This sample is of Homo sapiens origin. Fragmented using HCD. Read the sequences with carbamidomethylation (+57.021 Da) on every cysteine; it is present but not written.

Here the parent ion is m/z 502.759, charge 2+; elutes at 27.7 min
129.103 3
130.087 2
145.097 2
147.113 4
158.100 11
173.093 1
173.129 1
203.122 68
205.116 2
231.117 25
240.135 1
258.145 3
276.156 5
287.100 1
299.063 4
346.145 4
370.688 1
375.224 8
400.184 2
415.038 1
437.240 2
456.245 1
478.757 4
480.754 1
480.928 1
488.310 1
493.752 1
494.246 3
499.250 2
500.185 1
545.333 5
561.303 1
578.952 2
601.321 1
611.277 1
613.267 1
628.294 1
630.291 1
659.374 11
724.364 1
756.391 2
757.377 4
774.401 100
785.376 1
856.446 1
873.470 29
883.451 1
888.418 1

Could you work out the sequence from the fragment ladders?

The neutral mass of the precursor (m/z 502.759, 2+) is 1003.503 Da.

Stepping through the y ions from the C-terminus, beginning from water plus a proton (19.018):
y1 147.113: +128.095 = K
y2 276.156: +129.043 = E
y3 375.224: +99.068 = V
y4 488.310: +113.086 = L/I
y5 545.333: +57.023 = G
y6 659.374: +114.041 = N
y7 774.401: +115.027 = D
y8 873.470: +99.069 = V
The last y ion falls 131.04 short of MH+, which corresponds to M

b-ion series, N-terminus onward, starting at 1.007 (a proton):
b2 231.117: +230.110 = a gap that fits E + T, or M + V (order open)
b3 346.145: +115.028 = D
b ion 630.291: +284.146 = a gap that fits F + H, or Q + R (order open)
Last b -> MH+ - H2O (whole peptide): 356.21 = a gap, not read here

The peptide assignment is MVDNGIVEK, for which the calculated mass is 1003.501 Da. The masses do not tell L from I, so that choice is not read from the ladders.

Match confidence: 0.99
Matched peaks: 147.11 -> y1, 276.16 -> y2, 375.22 -> y3, 488.31 -> y4, 545.33 -> y5, 659.37 -> y6, 774.40 -> y7, 873.47 -> y8, 437.24 -> y8²⁺, 231.12 -> b2, 346.15 -> b3, 630.29 -> b6, 129.10 -> y1-H2O, 130.09 -> y1-NH3, 258.15 -> y2-H2O, 756.39 -> y7-H2O, 757.38 -> y7-NH3, 856.45 -> y8-NH3, 500.19 -> b5-NH3, 613.27 -> b6-NH3, 203.12 -> a2, 493.75 -> precursor-H2O²⁺, 494.25 -> precursor-NH3²⁺, 287.10 -> internal DNG, 400.18 -> internal DNGI